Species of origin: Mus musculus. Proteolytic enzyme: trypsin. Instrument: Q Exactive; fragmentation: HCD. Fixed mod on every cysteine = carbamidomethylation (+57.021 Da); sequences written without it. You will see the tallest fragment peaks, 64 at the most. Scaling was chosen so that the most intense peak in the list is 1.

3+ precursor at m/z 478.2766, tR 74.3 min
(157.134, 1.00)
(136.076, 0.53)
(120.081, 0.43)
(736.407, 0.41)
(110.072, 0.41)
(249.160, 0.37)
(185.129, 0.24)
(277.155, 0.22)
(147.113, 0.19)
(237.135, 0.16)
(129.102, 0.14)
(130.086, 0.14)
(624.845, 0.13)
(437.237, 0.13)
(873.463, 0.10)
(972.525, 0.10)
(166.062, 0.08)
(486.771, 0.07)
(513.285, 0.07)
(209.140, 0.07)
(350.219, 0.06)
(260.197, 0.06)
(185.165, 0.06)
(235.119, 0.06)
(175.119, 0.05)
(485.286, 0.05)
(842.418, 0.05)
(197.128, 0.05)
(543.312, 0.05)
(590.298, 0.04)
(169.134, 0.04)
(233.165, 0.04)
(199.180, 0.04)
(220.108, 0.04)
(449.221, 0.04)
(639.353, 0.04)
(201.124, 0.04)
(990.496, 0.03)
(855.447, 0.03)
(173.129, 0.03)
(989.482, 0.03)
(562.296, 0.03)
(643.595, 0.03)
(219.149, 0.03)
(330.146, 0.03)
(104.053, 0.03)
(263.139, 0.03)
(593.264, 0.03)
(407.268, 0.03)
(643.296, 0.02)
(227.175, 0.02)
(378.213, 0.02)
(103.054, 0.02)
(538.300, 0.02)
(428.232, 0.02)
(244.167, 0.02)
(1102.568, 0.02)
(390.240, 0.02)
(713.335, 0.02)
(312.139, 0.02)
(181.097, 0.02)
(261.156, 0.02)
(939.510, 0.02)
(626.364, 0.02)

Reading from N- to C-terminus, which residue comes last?
The residue is lysine (K).

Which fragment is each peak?
147.11 = y1+, 260.20 = y2+, 407.27 = y3+, 639.35 = y5+, 736.41 = y6+, 873.46 = y7+, 437.24 = y7++, 486.77 = y8++, 543.31 = y9++, 624.85 = y10++, 185.13 = b2+, 129.10 = y1-H2O+, 130.09 = y1-NH3+, 390.24 = y3-NH3+, 428.23 = y7-H2O++, 157.13 = a2+, 209.14 = VH-CO internal, 235.12 = HP internal, 237.14 = VH internal, 249.16 = LY-CO internal, 277.16 = LY internal, 312.14 = PTM-H2O internal, 330.15 = PTM internal, 350.22 = IVH internal, 513.29 = YIVH internal, 590.30 = PTMFI internal, 104.05 = imm. M, 110.07 = imm. H, 120.08 = imm. F, 136.08 = imm. Y

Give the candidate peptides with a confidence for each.
ALYIVHPTMFIK
Certainty: 0.99